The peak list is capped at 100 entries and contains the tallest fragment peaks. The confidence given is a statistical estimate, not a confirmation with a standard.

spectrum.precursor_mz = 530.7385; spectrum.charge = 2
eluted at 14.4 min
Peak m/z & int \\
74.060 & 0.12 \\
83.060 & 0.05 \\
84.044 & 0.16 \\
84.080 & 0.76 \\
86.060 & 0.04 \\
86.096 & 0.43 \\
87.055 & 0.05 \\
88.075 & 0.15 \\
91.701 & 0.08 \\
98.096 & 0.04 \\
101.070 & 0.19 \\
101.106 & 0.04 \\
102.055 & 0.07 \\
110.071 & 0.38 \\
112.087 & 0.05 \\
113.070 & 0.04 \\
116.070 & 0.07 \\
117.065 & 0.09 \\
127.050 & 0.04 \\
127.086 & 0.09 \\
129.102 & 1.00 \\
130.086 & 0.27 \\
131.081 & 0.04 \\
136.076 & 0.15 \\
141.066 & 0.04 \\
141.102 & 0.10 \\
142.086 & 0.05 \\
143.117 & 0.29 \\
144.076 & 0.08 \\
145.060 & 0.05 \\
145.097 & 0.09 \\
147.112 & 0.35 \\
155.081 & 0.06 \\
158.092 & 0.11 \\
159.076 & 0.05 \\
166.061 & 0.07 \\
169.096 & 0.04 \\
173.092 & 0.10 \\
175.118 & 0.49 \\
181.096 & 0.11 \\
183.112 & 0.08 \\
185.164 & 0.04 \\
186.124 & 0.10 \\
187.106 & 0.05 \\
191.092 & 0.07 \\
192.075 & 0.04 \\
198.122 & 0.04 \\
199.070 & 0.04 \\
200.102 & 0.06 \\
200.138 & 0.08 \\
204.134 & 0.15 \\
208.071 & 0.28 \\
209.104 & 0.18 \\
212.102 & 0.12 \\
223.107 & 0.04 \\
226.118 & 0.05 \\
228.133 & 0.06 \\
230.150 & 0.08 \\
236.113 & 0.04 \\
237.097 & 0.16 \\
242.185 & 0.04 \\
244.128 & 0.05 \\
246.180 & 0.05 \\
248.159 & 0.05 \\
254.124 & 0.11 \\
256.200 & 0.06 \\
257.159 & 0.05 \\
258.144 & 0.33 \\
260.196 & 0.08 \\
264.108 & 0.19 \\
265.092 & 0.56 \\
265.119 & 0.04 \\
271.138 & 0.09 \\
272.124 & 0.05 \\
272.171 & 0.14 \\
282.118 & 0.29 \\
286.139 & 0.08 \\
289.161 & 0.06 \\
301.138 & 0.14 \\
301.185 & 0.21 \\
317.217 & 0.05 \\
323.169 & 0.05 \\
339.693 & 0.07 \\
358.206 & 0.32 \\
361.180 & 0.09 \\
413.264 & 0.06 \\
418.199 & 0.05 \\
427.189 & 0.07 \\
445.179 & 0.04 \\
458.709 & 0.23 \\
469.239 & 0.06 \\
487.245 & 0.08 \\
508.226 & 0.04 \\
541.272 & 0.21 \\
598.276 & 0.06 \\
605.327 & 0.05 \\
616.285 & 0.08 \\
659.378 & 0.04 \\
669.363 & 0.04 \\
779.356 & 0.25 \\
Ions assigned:
m/z 147.112: y1 +K
m/z 204.134: y2 +G
m/z 301.185: y3 +P
m/z 358.206: y4 +G
m/z 487.245: y5 +E
m/z 244.128: y5^2+
m/z 616.285: y6 +E
m/z 779.356: y7 +Y
m/z 458.709: y8^2+ +H
m/z 145.060: b1 +(cam)-S
m/z 282.118: b2 +H
m/z 445.179: b3 +Y
m/z 129.102: y1-H2O
m/z 130.086: y1-NH3
m/z 186.124: y2-H2O
m/z 187.106: y2-NH3
m/z 469.239: y5-H2O
m/z 598.276: y6-H2O
m/z 264.108: b2-H2O
m/z 117.065: a1
m/z 254.124: a2
m/z 212.102: internal-GPG
m/z 84.044: immonium E-H2O
m/z 84.080: immonium K-NH3
m/z 101.106: immonium K
m/z 102.055: immonium E
m/z 110.071: immonium H
m/z 136.076: immonium Y
Likeliest peptide: (cam)-SHYEEGPGK
Posterior probability: 90%
Competing matches: none
Molecular formula: C45H65N13O17
Calculated mass: 1059.4621 Da
Precursor error: +0.3 ppm
Explained intensity: 44%
Backbone bonds with an ion: 8 of 8
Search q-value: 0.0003

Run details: Sample details: genotype: wild type. Protein digestion was performed with trypsin. Fragmentation | HCD.